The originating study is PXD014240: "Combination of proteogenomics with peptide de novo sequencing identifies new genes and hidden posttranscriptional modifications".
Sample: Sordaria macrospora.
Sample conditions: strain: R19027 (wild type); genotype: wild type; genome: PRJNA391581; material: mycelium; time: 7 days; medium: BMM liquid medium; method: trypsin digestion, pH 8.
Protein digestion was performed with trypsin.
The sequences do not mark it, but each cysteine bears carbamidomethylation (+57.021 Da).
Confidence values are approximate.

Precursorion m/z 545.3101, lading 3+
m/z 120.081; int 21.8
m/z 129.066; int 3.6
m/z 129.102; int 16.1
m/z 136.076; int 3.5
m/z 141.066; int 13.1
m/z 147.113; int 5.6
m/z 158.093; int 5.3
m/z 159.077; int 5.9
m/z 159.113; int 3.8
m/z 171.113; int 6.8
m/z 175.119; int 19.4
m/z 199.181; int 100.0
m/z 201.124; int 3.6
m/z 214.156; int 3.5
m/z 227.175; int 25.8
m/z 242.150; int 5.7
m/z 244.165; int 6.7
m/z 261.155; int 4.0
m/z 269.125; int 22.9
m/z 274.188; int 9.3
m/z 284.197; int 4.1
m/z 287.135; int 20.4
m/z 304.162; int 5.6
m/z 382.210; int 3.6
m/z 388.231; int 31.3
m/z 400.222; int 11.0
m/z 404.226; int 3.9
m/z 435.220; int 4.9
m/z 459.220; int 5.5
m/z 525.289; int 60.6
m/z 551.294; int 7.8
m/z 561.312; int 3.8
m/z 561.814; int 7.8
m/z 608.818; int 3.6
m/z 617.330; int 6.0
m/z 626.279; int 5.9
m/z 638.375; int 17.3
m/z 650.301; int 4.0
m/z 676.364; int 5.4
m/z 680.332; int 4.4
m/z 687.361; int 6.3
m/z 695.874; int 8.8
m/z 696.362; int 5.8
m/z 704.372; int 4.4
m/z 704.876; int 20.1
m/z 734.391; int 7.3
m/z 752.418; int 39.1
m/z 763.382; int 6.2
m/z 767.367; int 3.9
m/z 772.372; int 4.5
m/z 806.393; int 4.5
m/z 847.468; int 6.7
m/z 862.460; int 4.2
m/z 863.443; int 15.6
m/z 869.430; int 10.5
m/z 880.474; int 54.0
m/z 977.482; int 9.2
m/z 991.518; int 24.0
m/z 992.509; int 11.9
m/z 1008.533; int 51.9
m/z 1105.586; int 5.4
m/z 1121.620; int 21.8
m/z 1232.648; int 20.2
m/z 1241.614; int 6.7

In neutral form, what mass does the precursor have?
(m/z − 1.00728) × 3 = 1632.908 Da.

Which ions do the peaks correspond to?
141.07 GT-H2O internal | 158.09 y1-NH3 | 159.08 GT internal | 171.11 LG internal | 175.12 y1 | 199.18 a2 | 214.16 QL-CO internal | 227.18 b2 | 242.15 QL internal | 269.13 GTQ-H2O internal | 274.19 y2 | 284.20 b3 | 287.14 GTQ internal | 388.23 y3 | 400.22 LGTQ internal | 525.29 y4 | 561.31 y9²⁺ | 638.38 y5 | 704.37 y12²⁺ | 752.42 y6 | 863.44 y7-NH3 | 880.47 y7 | 1008.53 y8 | 1121.62 y9 | 1232.65 y10-NH3

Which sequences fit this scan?
LLGTQLQQNIHNVR (confidence 99%)

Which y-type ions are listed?
y1, y2, y3, y4, y5, y6, y7, y8, y9 and y12.